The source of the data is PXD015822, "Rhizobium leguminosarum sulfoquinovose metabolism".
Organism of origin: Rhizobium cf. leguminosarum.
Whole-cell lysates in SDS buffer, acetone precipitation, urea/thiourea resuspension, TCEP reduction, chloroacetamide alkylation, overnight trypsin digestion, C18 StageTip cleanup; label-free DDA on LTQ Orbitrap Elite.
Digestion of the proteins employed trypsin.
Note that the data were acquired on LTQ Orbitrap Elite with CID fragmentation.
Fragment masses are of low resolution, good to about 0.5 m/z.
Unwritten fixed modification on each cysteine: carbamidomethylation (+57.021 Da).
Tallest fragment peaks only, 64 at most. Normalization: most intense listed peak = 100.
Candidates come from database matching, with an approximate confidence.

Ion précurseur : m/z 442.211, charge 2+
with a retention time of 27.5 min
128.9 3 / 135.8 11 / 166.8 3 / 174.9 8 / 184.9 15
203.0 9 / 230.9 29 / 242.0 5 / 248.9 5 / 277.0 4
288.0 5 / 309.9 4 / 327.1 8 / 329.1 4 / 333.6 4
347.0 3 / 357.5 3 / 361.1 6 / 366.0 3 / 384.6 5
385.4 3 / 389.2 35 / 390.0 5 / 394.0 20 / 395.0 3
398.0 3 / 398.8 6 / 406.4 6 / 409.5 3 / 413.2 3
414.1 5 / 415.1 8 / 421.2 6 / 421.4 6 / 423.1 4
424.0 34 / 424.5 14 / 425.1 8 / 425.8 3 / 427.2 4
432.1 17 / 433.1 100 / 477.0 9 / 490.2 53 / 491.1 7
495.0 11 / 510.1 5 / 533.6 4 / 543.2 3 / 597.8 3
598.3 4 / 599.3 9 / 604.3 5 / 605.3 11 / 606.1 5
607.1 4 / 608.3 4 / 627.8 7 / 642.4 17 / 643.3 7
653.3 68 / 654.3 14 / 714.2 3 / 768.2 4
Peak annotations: 288.0 is y2 +IR, 389.2 is y3 +T, 490.2 is y4 +T, 653.3 is y5 +Y, 768.2 is y6 +D, 230.9 is b2 +DD, 394.0 is b3 +Y, 495.0 is b4 +T, 477.0 is b4-H2O, 203.0 is a2, 366.0 is a3, 433.1 is precursor-H2O++, 135.8 is Y immonium, 390.0 is y3 13C, 395.0 is b3 13C, 491.1 is y4 13C, 654.3 is y5 13C
ID: DDYTTIR
Confidence in the match: 99%
Bond coverage: 5 of 6
Measured neutral mass: 882.407 Da